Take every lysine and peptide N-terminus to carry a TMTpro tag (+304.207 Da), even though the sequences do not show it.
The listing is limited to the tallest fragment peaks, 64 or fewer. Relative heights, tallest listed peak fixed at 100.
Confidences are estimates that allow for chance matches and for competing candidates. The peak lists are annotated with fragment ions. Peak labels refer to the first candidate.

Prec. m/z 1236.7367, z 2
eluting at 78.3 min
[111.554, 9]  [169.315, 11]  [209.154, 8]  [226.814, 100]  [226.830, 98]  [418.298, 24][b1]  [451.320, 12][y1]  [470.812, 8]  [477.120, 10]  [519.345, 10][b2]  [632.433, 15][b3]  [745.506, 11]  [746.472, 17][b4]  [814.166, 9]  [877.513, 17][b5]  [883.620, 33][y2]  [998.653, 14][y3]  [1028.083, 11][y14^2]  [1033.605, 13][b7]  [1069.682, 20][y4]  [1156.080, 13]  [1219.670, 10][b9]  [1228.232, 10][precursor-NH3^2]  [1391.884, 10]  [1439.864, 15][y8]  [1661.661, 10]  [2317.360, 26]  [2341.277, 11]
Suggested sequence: ITLNMGVGEAIADKK [almost certain]
Monoisotopic mass: 2471.4603 Da
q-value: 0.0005
Precursor neutral mass: 2471.459 Da

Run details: Protease: trypsin. Run on Orbitrap Fusion Lumos.